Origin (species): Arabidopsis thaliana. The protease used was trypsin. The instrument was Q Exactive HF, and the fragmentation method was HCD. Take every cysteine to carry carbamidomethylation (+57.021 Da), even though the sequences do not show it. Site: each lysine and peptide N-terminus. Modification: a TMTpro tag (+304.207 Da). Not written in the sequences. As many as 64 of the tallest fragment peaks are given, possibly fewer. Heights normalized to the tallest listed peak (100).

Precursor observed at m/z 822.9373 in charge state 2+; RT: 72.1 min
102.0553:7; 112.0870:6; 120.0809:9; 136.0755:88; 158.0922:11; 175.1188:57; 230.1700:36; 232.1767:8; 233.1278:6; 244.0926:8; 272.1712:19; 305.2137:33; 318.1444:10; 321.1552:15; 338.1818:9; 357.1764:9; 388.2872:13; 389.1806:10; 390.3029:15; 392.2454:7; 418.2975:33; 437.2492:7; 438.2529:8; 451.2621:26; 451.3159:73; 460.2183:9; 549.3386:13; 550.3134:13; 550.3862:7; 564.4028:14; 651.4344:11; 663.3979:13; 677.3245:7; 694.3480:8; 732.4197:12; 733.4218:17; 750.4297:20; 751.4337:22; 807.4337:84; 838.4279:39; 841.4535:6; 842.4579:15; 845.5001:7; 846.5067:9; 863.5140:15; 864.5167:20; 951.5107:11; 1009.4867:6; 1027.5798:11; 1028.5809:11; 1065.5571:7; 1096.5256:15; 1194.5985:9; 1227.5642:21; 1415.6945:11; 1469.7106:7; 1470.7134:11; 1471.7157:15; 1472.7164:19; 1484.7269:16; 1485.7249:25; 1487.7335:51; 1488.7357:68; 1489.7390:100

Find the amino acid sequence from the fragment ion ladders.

The precursor appears at m/z 822.9373 with charge 2+; its neutral mass is 1643.860 Da.

y series read C-terminus first; origin at water plus a proton (19.018):
y1 175.1188: +156.1010 = R
y2 338.1818: +163.0630 = Y
y3 451.2621: +113.0803 = L/I
y5 694.3480: +243.0859 = a gap, perhaps D + Q, or E + N, or G + W
y6 807.4337: +113.0857 = L/I
y8 1009.4867: +202.0530 = a gap, perhaps D + S
y9 1096.5256: +87.0389 = S
y10 1227.5642: +131.0386 = M
From the final y ion to the whole peptide (MH+): 417.30 = L/I with the terminal +304.21

b fragments, read from the N-terminus, starting with one proton (1.007):
b1 418.2975: +417.2902 = L/I with the terminal +304.21
b2 549.3386: +131.0411 = M
b(n) 838.4279: +289.0893 = a gap, perhaps C(+57.02) + E
b(n) 951.5107: +113.0828 = L/I
b(n) 1065.5571: +114.0464 = N
b(n) 1194.5985: +129.0414 = E
From: last b ion; to: whole peptide (MH+ - H2O); difference: 432.26 = an unread stretch

Result: LMS(202.0530 Da)LNELYR, incomplete where a mass is shown. Read L as L or I.

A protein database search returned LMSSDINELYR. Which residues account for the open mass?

SD accounts for the 202.0530 gap (calc. 202.059).
Whole peptide: calculated 1643.851 Da, measured 1643.860.

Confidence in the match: 0.99
Fragment ions:
- 175.1188: y1
- 338.1818: y2
- 451.2621: y3
- 694.3480: y5
- 807.4337: y6
- 1009.4867: y8
- 1096.5256: y9
- 1227.5642: y10
- 418.2975: b1
- 549.3386: b2
- 838.4279: b5
- 951.5107: b6
- 1065.5571: b7
- 1194.5985: b8
- 158.0922: y1-NH3
- 321.1552: y2-NH3
- 677.3245: y5-NH3
- 390.3029: a1
- 357.1764: internal INE
- 102.0553: immonium E
- 112.0870: immonium R-NH3
- 136.0755: immonium Y
- 305.2137: whole tag